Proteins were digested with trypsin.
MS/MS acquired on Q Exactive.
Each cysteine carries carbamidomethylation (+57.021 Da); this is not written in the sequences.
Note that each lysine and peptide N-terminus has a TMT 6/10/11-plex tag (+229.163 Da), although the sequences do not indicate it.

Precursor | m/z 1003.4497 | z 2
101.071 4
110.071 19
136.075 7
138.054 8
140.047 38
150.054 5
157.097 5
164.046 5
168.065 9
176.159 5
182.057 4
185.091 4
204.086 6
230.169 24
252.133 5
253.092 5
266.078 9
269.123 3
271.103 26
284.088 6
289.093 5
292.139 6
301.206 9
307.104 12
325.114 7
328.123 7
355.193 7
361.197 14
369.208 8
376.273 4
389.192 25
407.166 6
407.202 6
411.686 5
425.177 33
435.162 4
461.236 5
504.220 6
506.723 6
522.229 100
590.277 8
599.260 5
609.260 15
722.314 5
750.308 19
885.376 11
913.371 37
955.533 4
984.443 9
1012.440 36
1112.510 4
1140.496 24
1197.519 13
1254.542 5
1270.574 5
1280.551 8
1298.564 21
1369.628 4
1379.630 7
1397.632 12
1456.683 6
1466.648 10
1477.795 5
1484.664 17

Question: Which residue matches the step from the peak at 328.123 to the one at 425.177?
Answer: The interval measures 97.054 and matches proline (P), residue mass 97.053.

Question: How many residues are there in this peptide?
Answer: It contains 16 residues.

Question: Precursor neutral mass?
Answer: The value is 2004.885 Da, the product of (m/z − 1.00728) and 2.

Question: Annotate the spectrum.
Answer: imm(Q) = 101.071, imm(H) = 110.071, imm(Y) = 136.075, SP-CO internal = 157.097, SP internal = 185.091, whole tag = 230.169, PPG internal = 252.133, y2-H2O = 253.092, y2 = 271.103, PGH internal = 292.139, b1 = 301.206, y3 = 328.123, PPGH internal = 389.192, y4-H2O = 407.166, y4 = 425.177, b2 = 461.236, y5-H2O = 504.220, y5 = 522.229, b3 = 590.277, y6 = 609.260, a4 = 722.314, b4 = 750.308, a5 = 885.376, b5 = 913.371, a6 = 984.443, b6 = 1012.440, b7 = 1140.496, b8 = 1197.519, a9 = 1270.574, b9-H2O = 1280.551, b9 = 1298.564, b10-H2O = 1379.630, b10 = 1397.632, b11-H2O = 1466.648, b11 = 1484.664

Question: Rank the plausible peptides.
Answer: ACECYVQGTVSPPGHD
Confidence: 0.99

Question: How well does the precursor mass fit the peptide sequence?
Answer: Referenced to the computed m/z of 1003.4509, the error is -1.2 ppm.

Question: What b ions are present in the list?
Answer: b1, b2, b3, b4, b5, b6, b7, b8, b9, b10 and b11.

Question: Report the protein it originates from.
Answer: Laminin subunit gamma-1 (NEMVEDRAFT_v1g119462, A7SIF3), residues 863 to 878.